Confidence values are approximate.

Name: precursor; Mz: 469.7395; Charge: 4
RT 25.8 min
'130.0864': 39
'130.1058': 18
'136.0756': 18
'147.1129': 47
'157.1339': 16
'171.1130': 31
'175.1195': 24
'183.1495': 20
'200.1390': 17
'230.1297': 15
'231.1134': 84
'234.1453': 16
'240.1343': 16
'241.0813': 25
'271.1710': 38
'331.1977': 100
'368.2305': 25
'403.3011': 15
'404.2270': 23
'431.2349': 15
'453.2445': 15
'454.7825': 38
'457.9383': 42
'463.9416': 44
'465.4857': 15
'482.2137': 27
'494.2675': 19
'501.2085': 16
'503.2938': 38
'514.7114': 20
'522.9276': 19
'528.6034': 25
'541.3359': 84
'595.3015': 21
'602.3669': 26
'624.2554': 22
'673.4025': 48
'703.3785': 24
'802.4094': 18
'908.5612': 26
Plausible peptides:
- QFQDAGHFDAENIKKK	uncertain
Annotation: 147.1129: y1, 130.0864: y1-NH3, 514.7114: b9-H2O 2+, 501.2085: b4-H2O, 465.4857: prec-NH3 4+, 403.3011: y3, 453.2445: y12 3+

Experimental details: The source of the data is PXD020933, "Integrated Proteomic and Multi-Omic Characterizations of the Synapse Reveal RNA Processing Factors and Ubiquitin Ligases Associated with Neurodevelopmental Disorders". Species listed for the study: Homo sapiens and Mus musculus. Conditions of this sample: strain: hiPSC-derived induced neurons; material: induced neurons; time: 3 weeks; extract: postsynaptic density fraction. Protease: trypsin. Instrument: Q Exactive (fragmentation by HCD).